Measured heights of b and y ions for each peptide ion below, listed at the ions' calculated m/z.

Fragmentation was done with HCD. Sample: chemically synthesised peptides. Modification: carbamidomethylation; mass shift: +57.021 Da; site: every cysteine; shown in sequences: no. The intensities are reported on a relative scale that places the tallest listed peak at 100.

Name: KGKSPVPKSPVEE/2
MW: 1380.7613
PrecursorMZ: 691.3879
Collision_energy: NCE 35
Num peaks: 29
148.060 16 y(1)
186.124 26 b(2)
277.103 23 y(2)
314.219 52 b(3)
347.716 2 b(7) 2+
376.171 5 y(3)
401.251 21 b(4)
411.763 3 b(8) 2+
455.279 17 b(9) 2+
473.224 75 y(4)
498.303 3 b(5)
503.806 16 b(10) 2+
534.782 1 y(10) 2+
553.340 30 b(11) 2+
560.256 30 y(5)
597.372 89 b(6)
598.830 3 y(11) 2+
617.861 35 b(12) 2+
688.351 7 y(6)
694.425 9 b(7)
785.404 100 y(7)
822.520 29 b(8)
884.472 5 y(8)
909.552 35 b(9)
981.525 33 y(9)
1068.557 18 y(10)
1105.673 14 b(11)
1196.652 2 y(11)
1253.674 8 y(12)

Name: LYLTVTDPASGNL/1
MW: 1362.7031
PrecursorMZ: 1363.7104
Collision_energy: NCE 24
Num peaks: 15
277.155 1 b(2)
491.286 3 b(4)
558.288 100 y(6)
590.355 6 b(5)
673.315 19 y(7)
691.403 3 b(6)
774.363 22 y(8)
806.429 20 b(7)
873.431 6 y(9)
903.482 1 b(8)
974.519 16 b(9)
1061.551 10 b(10)
1087.563 7 y(11)
1118.573 5 b(11)
1232.616 11 b(12)

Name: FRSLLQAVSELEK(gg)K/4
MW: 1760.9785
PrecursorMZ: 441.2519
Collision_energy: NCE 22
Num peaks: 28
147.113 6 y(1)
252.650 7 b(4) 2+
254.145 4 y(5) 3+
304.177 2 b(2)
309.192 20 b(5) 2+
316.178 10 y(7) 3+
339.857 4 y(8) 3+
373.221 42 b(6) 2+
380.714 2 y(5) 2+
382.544 9 y(9) 3+
389.251 16 y(2)
391.209 3 b(3)
408.740 17 b(7) 2+
420.238 4 y(10) 3+
424.230 55 y(6) 2+
458.274 6 b(8) 2+
473.764 41 y(7) 2+
504.293 100 b(4)
509.282 61 y(8) 2+
518.293 27 y(3)
573.312 28 y(9) 2+
617.377 84 b(5)
631.377 32 y(4)
745.436 17 b(6)
760.420 18 y(5)
816.473 15 b(7)
847.452 66 y(6)
946.520 5 y(7)

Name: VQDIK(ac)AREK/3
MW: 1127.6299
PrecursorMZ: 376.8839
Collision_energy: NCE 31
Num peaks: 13
147.113 11 y(1)
228.134 8 b(2)
276.155 3 y(2)
337.203 40 y(5) 2+
343.161 3 b(3)
393.745 27 y(6) 2+
432.257 17 y(3)
451.259 24 y(7) 2+
503.294 85 y(4)
515.288 5 y(8) 2+
673.399 100 y(5)
786.483 23 y(6)
901.510 11 y(7)

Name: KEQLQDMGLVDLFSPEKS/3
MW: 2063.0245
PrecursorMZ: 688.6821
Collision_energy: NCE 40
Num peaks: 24
106.050 6 y(1)
230.624 3 y(4) 2+
234.145 66 y(2)
258.145 15 b(2)
314.177 3 b(5) 2+
363.187 10 y(3)
371.690 5 b(6) 2+
386.203 13 b(3)
460.240 100 y(4)
465.721 4 b(8) 2+
499.287 13 b(4)
522.263 1 b(9) 2+
547.272 47 y(5)
627.346 11 b(5)
694.341 25 y(6)
742.373 39 b(6)
807.425 11 y(7)
873.413 8 b(7)
922.452 27 y(8)
930.435 48 b(8)
1021.520 9 y(9)
1043.519 25 b(9)
1191.626 1 y(11)
1257.614 9 b(11)